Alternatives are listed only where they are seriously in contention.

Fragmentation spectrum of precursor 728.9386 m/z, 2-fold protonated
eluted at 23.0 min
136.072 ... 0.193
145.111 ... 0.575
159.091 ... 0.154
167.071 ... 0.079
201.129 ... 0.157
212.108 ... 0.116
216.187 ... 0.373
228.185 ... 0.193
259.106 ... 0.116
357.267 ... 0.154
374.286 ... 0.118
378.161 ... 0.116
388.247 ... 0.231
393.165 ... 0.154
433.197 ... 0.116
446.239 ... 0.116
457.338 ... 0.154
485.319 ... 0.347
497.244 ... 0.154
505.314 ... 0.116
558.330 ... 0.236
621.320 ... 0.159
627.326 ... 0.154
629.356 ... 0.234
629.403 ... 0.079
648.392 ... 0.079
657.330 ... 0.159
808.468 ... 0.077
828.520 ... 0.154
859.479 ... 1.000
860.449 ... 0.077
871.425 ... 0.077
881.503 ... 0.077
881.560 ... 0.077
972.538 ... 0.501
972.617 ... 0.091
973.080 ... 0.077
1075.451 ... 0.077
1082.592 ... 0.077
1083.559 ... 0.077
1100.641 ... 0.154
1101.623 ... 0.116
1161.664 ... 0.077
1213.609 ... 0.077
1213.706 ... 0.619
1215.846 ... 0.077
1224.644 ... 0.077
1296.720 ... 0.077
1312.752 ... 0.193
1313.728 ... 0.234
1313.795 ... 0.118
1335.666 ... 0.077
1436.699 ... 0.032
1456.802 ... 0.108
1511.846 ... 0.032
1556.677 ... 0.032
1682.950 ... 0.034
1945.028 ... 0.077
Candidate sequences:
1) (+144.10)-VLQLETAAGAAIR (99%)
Elemental formula: C61[13C]3H113N18[15N]O19; Mass error: +6.5 ppm; Share of listed intensity explained: 50%; Bond coverage: 6 of 12; From protein: UTP--glucose-1-phosphate uridylyltransferase (COLO4_19771, A0A1R3J3J9); Location: 325-337
Fragment annotation: 859.479: y9+ | 1213.706: y12+ | 145.111: cleaved tag | 972.538: y10+ | 216.187: a1+ | 485.319: b3+ | 558.330: y6+ | 629.356: y7+ | 457.338: a3+ | 828.520: b6+ | 357.267: b2+ | 1100.641: y11+ | 881.503: b7-H2O+ | 1082.592: y11-H2O+ | 1083.559: y11-NH3+

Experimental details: Sample: Corchorus olitorius. The study asks how the extracellular matrix (cell wall) proteome of jute seedlings changes over time after infection with the stem rot fungus Macrophomina phaseolina. An uninfected control and samples taken at 24, 48 and 96 hours post infection were labelled with iTRAQ 4-plex, pooled, split by SCX into eight fractions and analysed by LC-MS/MS, with four biological replicates described. The sample: run type: fraction series; material: seedling extracellular matrix; extract: CaCl2-extracted cell wall proteins; itraq mix: uninfected control (114), Macrophomina phaseolina infected 24 h (115), 48 h (116), 96 h (117); fraction: SCX fraction 6. Digestion: trypsin. The experiment used TripleTOF 6600 as its mass spectrometer.